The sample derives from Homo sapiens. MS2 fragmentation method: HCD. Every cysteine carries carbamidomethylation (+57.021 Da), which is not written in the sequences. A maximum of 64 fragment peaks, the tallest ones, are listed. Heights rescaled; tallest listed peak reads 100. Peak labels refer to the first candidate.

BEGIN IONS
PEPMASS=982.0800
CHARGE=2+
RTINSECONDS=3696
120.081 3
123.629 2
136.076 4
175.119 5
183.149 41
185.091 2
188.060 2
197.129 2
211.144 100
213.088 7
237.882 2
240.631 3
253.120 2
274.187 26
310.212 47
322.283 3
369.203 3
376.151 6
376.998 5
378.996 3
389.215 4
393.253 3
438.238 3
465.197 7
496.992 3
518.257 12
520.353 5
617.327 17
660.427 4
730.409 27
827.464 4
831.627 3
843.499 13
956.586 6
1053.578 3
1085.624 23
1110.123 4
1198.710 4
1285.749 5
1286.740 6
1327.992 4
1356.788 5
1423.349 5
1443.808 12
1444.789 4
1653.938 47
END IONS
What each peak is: 175.119 [y1 +R], 274.187 [y2 +V], 389.215 [y3 +D], 518.257 [y4 +E], 617.327 [y5 +V], 730.409 [y6 +L], 843.499 [y7 +I], 956.586 [y8 +L], 1085.624 [y9 +E], 1198.710 [y10 +I], 1285.749 [y11 +S], 1356.788 [y12 +A], 1443.808 [y13 +S], 1653.938 [y15 +PL], 827.464 [y15²⁺], 211.144 [b2 +PL], 310.212 [b3 +V], 520.353 [b5 +PL], 183.149 [a2], 197.129 [VP internal]
Sequences that fit:
1. PLVPLSASIELILVEDVR, probability 0.99
PTMs: none | Calculated monoisotopic mass: 1962.1401 Da | Intensity explained: 81% | Observed mass: 1962.145 Da | Order not shown by the fragments: P1-L2, P4-L5